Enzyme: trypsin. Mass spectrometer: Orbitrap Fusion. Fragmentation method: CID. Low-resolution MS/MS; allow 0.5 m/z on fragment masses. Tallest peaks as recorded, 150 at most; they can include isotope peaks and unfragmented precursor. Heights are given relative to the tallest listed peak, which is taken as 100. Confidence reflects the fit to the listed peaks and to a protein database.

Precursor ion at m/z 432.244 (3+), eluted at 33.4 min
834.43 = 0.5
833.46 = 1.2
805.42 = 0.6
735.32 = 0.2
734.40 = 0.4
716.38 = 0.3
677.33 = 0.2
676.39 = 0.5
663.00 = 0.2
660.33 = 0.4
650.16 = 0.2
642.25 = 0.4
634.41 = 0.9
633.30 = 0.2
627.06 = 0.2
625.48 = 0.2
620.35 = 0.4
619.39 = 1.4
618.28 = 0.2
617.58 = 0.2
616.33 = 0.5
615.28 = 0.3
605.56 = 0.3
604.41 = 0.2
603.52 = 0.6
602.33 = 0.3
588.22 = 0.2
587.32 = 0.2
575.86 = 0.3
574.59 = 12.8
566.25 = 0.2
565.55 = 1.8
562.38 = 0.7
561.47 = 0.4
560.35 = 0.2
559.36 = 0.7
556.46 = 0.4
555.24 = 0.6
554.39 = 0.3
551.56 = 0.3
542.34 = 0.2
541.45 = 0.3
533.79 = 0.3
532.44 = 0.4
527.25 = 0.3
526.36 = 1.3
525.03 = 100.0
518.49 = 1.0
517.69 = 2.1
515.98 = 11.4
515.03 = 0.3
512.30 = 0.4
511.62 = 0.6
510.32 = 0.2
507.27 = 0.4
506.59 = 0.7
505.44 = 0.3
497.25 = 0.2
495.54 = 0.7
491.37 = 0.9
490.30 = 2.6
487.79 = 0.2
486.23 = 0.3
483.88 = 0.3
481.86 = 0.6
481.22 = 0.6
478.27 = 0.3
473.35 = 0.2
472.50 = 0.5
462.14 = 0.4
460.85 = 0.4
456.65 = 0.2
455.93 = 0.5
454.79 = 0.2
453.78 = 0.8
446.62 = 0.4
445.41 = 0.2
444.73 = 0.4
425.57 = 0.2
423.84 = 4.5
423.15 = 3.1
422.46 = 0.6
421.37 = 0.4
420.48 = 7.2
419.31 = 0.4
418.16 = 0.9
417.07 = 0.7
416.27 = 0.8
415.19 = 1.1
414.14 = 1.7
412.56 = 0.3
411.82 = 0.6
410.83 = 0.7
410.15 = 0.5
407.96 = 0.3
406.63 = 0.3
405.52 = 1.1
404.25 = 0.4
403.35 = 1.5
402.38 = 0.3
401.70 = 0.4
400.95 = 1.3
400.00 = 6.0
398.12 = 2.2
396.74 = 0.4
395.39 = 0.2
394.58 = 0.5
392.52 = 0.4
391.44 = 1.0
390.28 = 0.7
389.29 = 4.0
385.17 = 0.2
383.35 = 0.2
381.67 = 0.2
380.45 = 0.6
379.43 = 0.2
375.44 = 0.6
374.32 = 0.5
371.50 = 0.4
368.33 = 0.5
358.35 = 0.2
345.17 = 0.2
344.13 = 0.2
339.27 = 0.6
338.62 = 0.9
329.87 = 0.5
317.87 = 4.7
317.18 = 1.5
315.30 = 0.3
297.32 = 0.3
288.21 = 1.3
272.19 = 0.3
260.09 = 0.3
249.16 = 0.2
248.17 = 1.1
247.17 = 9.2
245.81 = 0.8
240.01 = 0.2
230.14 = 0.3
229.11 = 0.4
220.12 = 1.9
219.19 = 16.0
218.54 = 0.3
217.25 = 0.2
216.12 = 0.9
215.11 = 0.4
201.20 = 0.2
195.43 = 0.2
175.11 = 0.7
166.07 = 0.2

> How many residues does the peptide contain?
Its length is 11 residues.

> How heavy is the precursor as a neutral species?
The expression (m/z − 1.00728) × 3 evaluates to 1293.710 Da.

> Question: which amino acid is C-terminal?
Arginine, written R.

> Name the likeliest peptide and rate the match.
FVSKVDETTIR, probability 99%

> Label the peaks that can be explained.
389.29,y3
490.30,y4
525.03,y9++
574.59,y10++
247.17,b2
515.98,y9-H2O++
219.19,a2
390.28,y3 13C
491.37,y4 13C